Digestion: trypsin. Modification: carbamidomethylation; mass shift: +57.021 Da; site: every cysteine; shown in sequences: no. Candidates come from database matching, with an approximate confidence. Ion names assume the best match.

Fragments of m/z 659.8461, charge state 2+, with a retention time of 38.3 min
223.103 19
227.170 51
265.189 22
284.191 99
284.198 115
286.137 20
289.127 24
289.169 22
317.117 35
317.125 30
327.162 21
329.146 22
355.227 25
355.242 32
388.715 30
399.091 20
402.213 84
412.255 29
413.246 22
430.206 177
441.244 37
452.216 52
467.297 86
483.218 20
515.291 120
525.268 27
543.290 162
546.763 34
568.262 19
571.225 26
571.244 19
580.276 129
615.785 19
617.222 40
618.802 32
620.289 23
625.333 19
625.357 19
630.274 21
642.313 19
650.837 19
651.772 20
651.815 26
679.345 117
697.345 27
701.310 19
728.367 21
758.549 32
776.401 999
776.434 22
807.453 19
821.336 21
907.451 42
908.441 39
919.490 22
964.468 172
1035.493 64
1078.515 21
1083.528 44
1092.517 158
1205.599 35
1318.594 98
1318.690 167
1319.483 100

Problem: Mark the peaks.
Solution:
227.170: b(2)
284.198: b(3)
317.125: internal-GAGM
355.227: b(4)
412.255: b(5)
452.216: y(4)
543.290: b(6)
546.763: y(12)²⁺
580.276: y(6)
650.837: precursor-H2O²⁺
679.345: y(7)
776.401: y(8)
907.451: y(9)
964.468: y(10)
1035.493: y(11)
1092.517: y(12)
1205.599: y(13)
1318.690: precursor

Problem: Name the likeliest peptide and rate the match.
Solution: IIGAGMPVGAYGGR (high, 99%)

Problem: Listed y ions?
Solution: y4, y6, y7, y8, y9, y10, y11, y12 and y13.

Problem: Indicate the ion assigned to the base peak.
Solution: It is y(8) at m/z 776.401: the last 8 residues (PVGAYGGR), charge 1+.

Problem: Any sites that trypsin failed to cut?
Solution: Missed cleavages: none.